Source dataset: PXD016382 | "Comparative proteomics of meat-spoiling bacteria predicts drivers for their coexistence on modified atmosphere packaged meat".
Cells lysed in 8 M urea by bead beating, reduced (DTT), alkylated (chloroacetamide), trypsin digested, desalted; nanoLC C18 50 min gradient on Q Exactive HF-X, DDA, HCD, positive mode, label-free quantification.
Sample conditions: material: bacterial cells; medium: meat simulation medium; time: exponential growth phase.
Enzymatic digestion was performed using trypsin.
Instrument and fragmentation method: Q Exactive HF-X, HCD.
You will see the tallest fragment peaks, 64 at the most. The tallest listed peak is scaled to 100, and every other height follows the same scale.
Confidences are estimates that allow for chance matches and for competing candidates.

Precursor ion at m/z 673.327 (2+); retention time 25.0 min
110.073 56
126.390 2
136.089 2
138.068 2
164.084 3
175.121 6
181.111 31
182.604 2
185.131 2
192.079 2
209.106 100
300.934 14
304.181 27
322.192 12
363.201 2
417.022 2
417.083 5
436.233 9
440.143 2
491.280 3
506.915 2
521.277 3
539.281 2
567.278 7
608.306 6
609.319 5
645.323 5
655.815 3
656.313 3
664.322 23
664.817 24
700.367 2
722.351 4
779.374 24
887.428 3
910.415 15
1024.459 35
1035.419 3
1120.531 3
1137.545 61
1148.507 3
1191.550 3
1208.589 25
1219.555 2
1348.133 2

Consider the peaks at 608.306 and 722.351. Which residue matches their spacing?
It works out to 114.045, which fits asparagine (N) (residue mass 114.043).

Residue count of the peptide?
Length: 13 residues.

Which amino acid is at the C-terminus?
R (arginine).

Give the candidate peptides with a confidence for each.
HALNMGNSGTSTR [99%]

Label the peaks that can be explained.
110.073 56 immonium H
126.390 2 none
136.089 2 none
138.068 2 none
164.084 3 none
175.121 6 y1
181.111 31 a2
182.604 2 none
185.131 2 AL internal
192.079 2 none
209.106 100 b2
300.934 14 none
304.181 27 b3-H2O
322.192 12 b3
363.201 2 y3
417.022 2 none
417.083 5 none
436.233 9 b4
440.143 2 none
491.280 3 none
506.915 2 none
521.277 3 y5
539.281 2 a5
567.278 7 b5
608.306 6 y6
609.319 5 none
645.323 5 none
655.815 3 none
656.313 3 none
664.322 23 precursor-H2O++
664.817 24 precursor-NH3++
700.367 2 none
722.351 4 y7
779.374 24 y8
887.428 3 none
910.415 15 y9
1024.459 35 y10
1035.419 3 none
1120.531 3 none
1137.545 61 y11
1148.507 3 none
1191.550 3 y12-NH3
1208.589 25 y12
1219.555 2 none
1348.133 2 none

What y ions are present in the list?
y1, y3, y5, y6, y7, y8, y9, y10, y11 and y12.

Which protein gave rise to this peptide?
3-phosphoshikimate 1-carboxyvinyltransferase (aroA, A0AB35G0P4, Leuconostoc gelidum), residues 86 to 98; number of other genes with the same peptide: 1.

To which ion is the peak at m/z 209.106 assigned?
For m/z 209.106, the assignment is b2: the first 2 residues (HA), charge 1+.